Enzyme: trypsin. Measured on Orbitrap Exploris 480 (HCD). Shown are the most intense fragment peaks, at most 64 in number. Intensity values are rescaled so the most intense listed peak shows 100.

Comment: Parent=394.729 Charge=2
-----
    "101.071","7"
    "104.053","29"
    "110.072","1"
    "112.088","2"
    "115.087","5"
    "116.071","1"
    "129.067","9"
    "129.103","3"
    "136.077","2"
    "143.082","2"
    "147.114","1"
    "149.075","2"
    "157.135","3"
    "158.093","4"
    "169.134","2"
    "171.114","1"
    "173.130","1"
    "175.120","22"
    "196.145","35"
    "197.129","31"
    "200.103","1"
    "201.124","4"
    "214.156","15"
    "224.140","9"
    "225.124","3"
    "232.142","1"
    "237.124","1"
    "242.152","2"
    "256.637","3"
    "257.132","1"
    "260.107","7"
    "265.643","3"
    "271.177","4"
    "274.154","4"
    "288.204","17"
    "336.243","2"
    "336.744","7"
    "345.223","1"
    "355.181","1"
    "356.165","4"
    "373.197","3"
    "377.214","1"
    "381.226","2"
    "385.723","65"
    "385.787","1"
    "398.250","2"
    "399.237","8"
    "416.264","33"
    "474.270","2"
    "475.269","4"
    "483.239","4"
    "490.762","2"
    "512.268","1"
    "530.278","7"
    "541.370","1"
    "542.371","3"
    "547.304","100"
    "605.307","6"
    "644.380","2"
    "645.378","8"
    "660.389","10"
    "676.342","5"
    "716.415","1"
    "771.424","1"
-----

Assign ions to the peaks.
175.12: y1 +R
288.20: y2 +I
345.22: y3 +G
416.26: y4 +A
547.30: y5 +M
274.15: y5++
660.39: y6 +I
129.07: b2 +GA
242.15: b3 +I
158.09: y1-NH3
271.18: y2-NH3
398.25: y4-H2O
399.24: y4-NH3
530.28: y5-NH3
265.64: y5-NH3++
224.14: b3-H2O
355.18: b4-H2O
483.24: b6-H2O
101.07: a2
214.16: a3
385.72: p-H2O++
171.11: GI internal
260.11: MAG internal
104.05: imm. M
112.09: imm. R-NH3

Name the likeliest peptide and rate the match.
1. GAIMAGIR - 0.99

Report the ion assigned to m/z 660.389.
That peak, m/z 660.389, is y6: the last 6 residues (IMAGIR), charge 1+.

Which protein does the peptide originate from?
2Fe-2S ferredoxin-type iron-sulfur binding domain protein (DEACI_1433, A0A8S0X4H8), residues 504 to 511.